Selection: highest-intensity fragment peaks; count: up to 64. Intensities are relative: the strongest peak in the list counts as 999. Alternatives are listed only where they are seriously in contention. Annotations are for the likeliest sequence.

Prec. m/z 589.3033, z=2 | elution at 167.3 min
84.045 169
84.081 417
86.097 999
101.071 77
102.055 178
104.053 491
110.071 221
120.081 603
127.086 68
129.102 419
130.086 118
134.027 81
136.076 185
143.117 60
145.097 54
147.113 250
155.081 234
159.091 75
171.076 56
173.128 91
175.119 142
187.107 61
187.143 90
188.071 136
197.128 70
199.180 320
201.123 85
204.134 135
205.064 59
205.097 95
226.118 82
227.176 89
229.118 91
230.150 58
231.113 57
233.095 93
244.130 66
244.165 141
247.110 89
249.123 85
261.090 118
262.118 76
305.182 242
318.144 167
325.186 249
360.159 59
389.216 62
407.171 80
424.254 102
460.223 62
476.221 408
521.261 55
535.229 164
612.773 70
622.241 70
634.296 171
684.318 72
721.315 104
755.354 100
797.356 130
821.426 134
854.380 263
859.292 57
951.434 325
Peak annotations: 84.045 = imm Q-NH3; 86.097 = imm L/I; 101.071 = imm Q; 136.076 = imm Y; 175.119 = y1; 199.180 = a2; 227.176 = b2; 318.144 = internal PGY; 407.171 = y3; 476.221 = y8++; 535.229 = y4; 634.296 = y5; 797.356 = y6; 854.380 = y7; 951.434 = y8
Candidate peptides:
1) ILPGYVQAC(cm)R - high, 99%
Mods: carboxymethylation on C9 | Formula: C52H84N14O15S | Calculated mass: 1176.5961 Da | Explained intensity: 36% | Bonds covered: 7 of 9 | Termini: one end was not made by the enzyme

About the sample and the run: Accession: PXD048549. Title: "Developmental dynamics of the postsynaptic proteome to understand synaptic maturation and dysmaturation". Species in the dataset: Callithrix jacchus and Mus musculus. Sample conditions: health: normal; time: adult; extract: postsynaptic density fraction. The protease used was trypsin. Acquisition details: instrument Q Exactive HF-X, fragmentation HCD.